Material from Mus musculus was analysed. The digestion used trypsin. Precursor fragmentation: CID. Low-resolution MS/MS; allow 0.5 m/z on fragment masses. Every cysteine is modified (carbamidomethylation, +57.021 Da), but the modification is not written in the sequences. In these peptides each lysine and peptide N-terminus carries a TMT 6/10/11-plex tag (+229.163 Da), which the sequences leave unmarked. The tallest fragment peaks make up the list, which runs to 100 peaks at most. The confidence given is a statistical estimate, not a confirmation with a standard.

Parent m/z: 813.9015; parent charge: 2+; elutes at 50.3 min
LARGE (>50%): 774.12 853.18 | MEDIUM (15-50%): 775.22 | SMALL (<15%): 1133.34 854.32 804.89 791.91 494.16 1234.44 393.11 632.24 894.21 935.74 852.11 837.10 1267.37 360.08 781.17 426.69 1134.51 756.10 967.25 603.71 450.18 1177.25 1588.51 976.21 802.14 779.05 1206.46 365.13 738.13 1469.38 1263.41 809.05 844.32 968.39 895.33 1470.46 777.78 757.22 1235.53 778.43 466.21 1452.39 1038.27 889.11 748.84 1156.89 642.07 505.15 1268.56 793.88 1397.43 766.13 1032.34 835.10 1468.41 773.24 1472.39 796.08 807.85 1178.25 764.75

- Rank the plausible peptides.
  #1 YTPFDPTSEGQR (prob. 99%)

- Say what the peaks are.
  360.08 y3
365.13 a1
393.11 b1
494.16 b2
738.13 b4
756.10 y7-H2O
774.12 y7
775.22 y7 iso1
804.89 parent-H2O²⁺
853.18 b5
854.32 b5 iso1
1133.34 y10
1134.51 y10 iso1
1234.44 y11
1235.53 y11 iso1
1267.37 b9
1268.56 b9 iso1

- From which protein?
  LOC72520 protein (LOC72520, Q811J2), residues 427 to 438.

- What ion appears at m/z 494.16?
  For m/z 494.16, the assignment is b2: the first 2 residues (YT), charge 1+.

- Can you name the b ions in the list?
  b1, b2, b4, b5 and b9.